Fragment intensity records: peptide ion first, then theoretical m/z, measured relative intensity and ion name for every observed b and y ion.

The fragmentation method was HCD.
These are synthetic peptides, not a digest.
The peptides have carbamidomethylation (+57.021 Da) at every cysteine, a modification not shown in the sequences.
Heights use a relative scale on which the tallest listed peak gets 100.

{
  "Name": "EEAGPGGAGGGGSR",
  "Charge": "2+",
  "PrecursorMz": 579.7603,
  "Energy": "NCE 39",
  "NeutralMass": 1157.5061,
  "data": [[900.428, 30, "y12"], [829.391, 53, "y11"], [772.370, 71, "y10"], [675.317, 100, "y9"], [618.295, 58, "y8"], [561.274, 37, "y7"], [490.237, 66, "y6"], [433.215, 13, "y5"], [415.199, 8, "y11^2"], [386.688, 53, "y10^2"], [376.194, 3, "y4"], [330.130, 1, "b3"], [319.172, 2, "y3"], [262.151, 7, "y2"], [259.092, 23, "b2"], [175.119, 33, "y1"]]
}

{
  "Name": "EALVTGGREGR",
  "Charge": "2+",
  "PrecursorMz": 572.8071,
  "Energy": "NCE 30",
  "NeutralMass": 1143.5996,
  "data": [[970.495, 20, "b10"], [913.474, 53, "b9"], [831.443, 21, "y8"], [784.431, 7, "b8"], [732.375, 56, "y7"], [631.327, 26, "y6"], [508.286, 90, "y10^2"], [472.767, 37, "y9^2"], [416.225, 17, "y8^2"], [413.239, 15, "b4"], [366.691, 15, "y7^2"], [361.183, 4, "y3"], [314.171, 78, "b3"], [232.140, 100, "y2"], [201.087, 70, "b2"], [175.119, 35, "y1"]]
}

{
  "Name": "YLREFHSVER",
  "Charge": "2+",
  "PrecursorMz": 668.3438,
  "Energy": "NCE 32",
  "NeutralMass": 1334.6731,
  "data": [[1161.569, 49, "b9"], [1032.526, 11, "b8"], [933.458, 8, "b7"], [903.432, 37, "y7"], [846.426, 14, "b6"], [774.389, 31, "y6"], [709.367, 6, "b5"], [627.321, 26, "y5"], [586.812, 5, "y9^2"], [581.288, 22, "b9^2"], [562.298, 8, "b4"], [530.270, 14, "y8^2"], [516.767, 8, "b8^2"], [490.262, 20, "y4"], [467.233, 32, "b7^2"], [452.220, 4, "y7^2"], [433.256, 14, "b3"], [423.716, 12, "b6^2"], [403.230, 6, "y3"], [304.162, 7, "y2"], [277.155, 9, "b2"], [175.119, 100, "y1"]]
}

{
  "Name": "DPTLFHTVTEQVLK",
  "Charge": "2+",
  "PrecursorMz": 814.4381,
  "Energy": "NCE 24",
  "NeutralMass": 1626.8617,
  "data": [[1481.763, 2, "b13"], [1415.789, 1, "y12"], [1368.679, 4, "b12"], [1314.742, 1, "y11"], [1269.611, 2, "b11"], [1201.658, 10, "y10"], [1141.552, 2, "b10"], [1054.589, 12, "y9"], [1012.510, 1, "b9"], [917.530, 8, "y8"], [911.462, 2, "b8"], [816.483, 4, "y7"], [812.394, 3, "b7"], [756.925, 100, "y13^2"], [741.385, 1, "b13^2"], [717.414, 3, "y6"], [711.346, 5, "b6"], [708.398, 9, "y12^2"], [684.843, 4, "b12^2"], [657.874, 5, "y11^2"], [635.309, 6, "b11^2"], [616.366, 1, "y5"], [601.332, 4, "y10^2"], [574.287, 7, "b5"], [571.280, 1, "b10^2"], [527.798, 3, "y9^2"], [487.324, 2, "y4"], [459.269, 1, "y8^2"], [427.219, 5, "b4"], [359.265, 2, "y3"], [314.135, 4, "b3"], [260.197, 5, "y2"], [213.087, 1, "b2"], [147.113, 3, "y1"]]
}

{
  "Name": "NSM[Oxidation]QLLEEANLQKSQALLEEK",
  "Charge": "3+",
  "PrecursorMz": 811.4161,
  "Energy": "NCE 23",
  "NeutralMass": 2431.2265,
  "data": [[1042.565, 47, "y18^2"], [978.536, 42, "y17^2"], [921.994, 100, "y16^2"], [917.494, 10, "y8"], [865.452, 61, "y15^2"], [800.931, 28, "y14^2"], [736.409, 11, "y13^2"], [703.344, 4, "b6"], [702.403, 3, "y6"], [700.891, 4, "y12^2"], [590.260, 20, "b5"], [587.327, 4, "y10^2"], [523.298, 6, "y9^2"], [518.282, 4, "y4"], [477.176, 12, "b4"], [405.198, 5, "y3"], [349.118, 15, "b3"], [276.155, 3, "y2"], [202.082, 18, "b2"], [147.113, 10, "y1"]]
}